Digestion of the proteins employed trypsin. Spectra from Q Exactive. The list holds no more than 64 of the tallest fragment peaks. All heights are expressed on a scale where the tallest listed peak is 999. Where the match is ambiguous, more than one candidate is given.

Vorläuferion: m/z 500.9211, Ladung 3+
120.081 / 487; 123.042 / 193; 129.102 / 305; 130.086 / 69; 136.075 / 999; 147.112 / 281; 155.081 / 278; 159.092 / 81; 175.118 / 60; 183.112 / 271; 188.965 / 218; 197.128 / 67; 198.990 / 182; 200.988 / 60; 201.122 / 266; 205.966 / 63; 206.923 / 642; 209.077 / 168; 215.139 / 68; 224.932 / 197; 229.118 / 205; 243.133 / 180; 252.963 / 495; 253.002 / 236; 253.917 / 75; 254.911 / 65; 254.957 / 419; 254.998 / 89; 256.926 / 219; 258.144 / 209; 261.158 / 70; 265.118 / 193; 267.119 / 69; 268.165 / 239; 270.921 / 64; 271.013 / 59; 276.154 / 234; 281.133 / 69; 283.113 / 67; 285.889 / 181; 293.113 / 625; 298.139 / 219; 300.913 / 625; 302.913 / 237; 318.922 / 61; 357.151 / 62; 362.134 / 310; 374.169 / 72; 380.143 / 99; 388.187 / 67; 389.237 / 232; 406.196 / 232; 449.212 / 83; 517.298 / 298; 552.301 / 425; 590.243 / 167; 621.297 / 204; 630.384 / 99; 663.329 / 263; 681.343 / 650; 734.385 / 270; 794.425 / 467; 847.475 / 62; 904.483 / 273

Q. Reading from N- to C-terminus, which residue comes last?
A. K, lysine.

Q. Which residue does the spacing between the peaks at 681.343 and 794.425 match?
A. It works out to 113.082, which fits leucine or isoleucine (L/I) (residue mass 113.084).

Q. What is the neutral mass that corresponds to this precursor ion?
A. Applying (m/z − 1.00728) × 3 yields 1499.741 Da.

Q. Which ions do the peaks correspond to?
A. 129.102 = y(1)-H2O, 130.086 = y(1)-NH3, 136.075 = immonium Y, 147.112 = y(1), 201.122 = a(2), 229.118 = b(2), 258.144 = y(2)-H2O, 276.154 = y(2), 362.134 = internal-YES-H2O, 374.169 = b(3)-H2O, 380.143 = internal-YES, 388.187 = internal-IEY-H2O, 389.237 = y(3), 406.196 = internal-IEY, 552.301 = y(4), 590.243 = b(5)-H2O, 663.329 = y(5)-H2O, 681.343 = y(5), 794.425 = y(6)

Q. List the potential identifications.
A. EVYESVIEYIEK - 0.99

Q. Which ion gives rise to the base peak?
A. That's immonium Y at m/z 136.075, in other words the immonium ion of tyrosine.

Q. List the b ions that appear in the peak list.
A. b2.

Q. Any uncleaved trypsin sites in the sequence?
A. Count: 0.

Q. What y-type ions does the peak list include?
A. y1, y2, y3, y4, y5 and y6.